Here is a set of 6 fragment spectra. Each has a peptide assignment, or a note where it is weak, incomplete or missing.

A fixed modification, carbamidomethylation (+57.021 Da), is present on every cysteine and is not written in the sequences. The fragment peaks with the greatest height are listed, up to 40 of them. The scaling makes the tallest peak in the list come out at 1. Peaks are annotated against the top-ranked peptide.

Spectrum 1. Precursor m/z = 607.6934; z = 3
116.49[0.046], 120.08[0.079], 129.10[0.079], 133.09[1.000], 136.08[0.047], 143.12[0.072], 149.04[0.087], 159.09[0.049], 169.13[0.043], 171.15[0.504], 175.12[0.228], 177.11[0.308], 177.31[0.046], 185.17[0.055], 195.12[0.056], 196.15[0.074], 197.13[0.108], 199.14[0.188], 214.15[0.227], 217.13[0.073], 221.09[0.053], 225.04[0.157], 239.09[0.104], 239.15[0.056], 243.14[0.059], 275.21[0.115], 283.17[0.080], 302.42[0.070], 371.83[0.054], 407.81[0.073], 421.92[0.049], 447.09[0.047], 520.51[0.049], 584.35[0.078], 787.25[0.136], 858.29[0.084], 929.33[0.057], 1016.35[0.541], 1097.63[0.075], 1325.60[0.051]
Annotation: none made
Shortlist: not identified

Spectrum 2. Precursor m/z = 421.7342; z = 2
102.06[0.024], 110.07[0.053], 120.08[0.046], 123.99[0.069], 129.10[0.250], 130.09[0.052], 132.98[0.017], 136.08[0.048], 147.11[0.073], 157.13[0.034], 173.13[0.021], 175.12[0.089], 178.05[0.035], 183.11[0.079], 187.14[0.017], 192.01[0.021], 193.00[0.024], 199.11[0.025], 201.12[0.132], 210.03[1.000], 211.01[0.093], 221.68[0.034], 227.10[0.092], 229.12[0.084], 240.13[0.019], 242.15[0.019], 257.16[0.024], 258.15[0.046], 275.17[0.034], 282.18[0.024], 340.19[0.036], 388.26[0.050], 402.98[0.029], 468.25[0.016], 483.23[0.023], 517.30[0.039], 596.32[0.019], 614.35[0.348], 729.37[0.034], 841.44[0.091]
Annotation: 147.11 y1, 275.17 y3, 388.26 y4, 614.35 y6, 729.37 y7, 229.12 b2, 129.10 y1-H2O, 130.09 y1-NH3, 257.16 y3-H2O, 258.15 y3-NH3, 201.12 a2, 242.15 internal LAG, 282.18 internal PLA, 340.19 internal EPL, 102.06 imm E
Shortlist:
* LDEPLAGK (85%)
PTMs: none | Bond coverage: 5 of 7

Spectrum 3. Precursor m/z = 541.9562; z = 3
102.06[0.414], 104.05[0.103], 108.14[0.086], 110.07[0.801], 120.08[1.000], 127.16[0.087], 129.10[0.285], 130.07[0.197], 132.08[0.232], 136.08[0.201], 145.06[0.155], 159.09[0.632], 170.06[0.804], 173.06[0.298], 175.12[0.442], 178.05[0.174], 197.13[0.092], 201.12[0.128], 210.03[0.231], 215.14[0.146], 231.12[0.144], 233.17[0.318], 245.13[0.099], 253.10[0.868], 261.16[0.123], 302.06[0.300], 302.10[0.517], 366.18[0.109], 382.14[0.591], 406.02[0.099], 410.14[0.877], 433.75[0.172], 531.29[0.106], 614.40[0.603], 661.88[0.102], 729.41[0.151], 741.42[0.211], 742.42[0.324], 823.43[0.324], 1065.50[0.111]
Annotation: 175.12 y1, 614.40 y5, 433.75 y7^2, 661.88 y11^2, 173.06 b2, 302.10 b3, 145.06 a2, 102.06 imm E, 104.05 imm M, 110.07 imm H
Shortlist:
* DGELMVIHDPTLKR (85%)
PTMs: none | Bond coverage: 5 of 13

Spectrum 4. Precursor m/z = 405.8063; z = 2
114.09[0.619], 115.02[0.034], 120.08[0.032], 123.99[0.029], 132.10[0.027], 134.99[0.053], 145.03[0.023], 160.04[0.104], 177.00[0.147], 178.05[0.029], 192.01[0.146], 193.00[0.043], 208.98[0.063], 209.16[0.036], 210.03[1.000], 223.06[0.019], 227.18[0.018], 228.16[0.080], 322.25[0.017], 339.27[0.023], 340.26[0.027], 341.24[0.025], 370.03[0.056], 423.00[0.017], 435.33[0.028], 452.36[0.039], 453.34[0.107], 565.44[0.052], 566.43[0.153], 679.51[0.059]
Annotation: none made
Shortlist: unassigned

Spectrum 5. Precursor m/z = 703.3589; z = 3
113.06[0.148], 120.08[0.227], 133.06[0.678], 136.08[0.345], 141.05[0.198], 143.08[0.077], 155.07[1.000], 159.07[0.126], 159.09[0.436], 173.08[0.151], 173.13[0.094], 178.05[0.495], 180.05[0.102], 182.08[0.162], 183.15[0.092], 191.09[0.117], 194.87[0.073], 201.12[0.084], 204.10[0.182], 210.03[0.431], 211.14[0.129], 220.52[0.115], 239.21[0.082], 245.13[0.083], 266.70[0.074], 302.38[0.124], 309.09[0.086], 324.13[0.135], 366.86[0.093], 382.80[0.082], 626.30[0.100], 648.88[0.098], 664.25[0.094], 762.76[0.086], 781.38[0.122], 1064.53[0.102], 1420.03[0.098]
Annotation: none made
Shortlist: unknown

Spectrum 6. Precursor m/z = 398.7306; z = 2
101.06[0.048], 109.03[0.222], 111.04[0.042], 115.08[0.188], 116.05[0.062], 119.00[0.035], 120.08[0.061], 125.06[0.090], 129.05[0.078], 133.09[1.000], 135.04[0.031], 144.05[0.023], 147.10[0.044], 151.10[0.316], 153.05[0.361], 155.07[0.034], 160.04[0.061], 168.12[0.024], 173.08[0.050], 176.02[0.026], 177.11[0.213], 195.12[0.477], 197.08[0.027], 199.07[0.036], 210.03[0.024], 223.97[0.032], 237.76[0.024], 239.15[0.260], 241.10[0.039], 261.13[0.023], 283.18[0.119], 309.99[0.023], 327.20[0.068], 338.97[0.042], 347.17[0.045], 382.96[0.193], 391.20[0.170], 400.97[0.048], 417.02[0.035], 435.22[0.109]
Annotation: none made
Shortlist: unidentified

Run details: Proteolytic enzyme: trypsin. MS used: Orbitrap Fusion. Fragment m/z values are singly charged equivalents where a charge could be assigned, and as recorded otherwise.